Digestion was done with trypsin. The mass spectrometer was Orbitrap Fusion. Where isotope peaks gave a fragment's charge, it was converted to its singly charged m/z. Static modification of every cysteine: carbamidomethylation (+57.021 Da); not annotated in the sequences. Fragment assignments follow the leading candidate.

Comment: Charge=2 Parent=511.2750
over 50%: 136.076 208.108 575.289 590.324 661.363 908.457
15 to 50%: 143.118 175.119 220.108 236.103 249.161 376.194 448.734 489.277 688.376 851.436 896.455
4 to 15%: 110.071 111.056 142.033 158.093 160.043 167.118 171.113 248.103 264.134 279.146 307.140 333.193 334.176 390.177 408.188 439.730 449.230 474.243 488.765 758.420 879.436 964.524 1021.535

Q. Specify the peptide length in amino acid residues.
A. It has 9 residues.

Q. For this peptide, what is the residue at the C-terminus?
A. That is arginine (R).

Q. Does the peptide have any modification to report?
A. No modifications to list.

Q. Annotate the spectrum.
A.
136.076: imm(Y)
143.118: a2
158.093: y1-NH3
171.113: b2
175.119: y1
279.146: y5-H2O++
334.176: b3
474.243: y4
575.289: y5
688.376: y6
851.436: y7
964.524: y8

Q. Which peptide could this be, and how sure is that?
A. GIYLTNNAR
Probability: 0.99

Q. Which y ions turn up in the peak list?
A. y1, y4, y5, y6, y7 and y8.